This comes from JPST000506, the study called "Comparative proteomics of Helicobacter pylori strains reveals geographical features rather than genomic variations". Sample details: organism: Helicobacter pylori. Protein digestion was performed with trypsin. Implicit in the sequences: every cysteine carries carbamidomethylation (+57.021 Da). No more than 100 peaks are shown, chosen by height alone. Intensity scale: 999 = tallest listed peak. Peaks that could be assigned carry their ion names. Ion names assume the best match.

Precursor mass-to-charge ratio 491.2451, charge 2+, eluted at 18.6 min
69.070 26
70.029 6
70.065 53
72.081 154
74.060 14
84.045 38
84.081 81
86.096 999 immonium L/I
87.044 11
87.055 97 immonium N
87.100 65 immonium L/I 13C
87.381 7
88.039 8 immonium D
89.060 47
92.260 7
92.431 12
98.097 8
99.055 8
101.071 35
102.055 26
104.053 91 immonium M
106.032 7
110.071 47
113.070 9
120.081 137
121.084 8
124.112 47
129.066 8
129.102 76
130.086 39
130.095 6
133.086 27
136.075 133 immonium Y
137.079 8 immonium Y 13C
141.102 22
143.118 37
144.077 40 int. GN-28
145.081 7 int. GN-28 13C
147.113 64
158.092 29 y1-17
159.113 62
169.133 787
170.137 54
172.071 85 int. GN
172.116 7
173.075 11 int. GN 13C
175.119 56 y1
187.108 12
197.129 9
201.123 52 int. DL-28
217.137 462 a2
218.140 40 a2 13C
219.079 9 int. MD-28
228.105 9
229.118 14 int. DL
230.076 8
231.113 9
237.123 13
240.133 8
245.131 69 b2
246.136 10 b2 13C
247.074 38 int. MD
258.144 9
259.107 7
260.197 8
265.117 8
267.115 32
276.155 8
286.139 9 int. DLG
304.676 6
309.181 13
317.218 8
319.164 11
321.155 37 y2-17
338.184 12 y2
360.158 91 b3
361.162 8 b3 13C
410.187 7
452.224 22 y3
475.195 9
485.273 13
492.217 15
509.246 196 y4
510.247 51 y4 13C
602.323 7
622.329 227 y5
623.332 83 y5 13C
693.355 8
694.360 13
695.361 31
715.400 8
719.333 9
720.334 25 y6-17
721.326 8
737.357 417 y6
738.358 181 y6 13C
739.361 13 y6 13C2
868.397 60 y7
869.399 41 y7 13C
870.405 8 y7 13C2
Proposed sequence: LMDLGNYR
Probability: 99%
Modified residues: none; Formula: C42H68N12O13S; Theoretical neutral mass: 980.4750 Da; Matched intensity: 62%; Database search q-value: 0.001; Peptide ends: one end was not made by the enzyme; Residues whose order the peaks leave open: none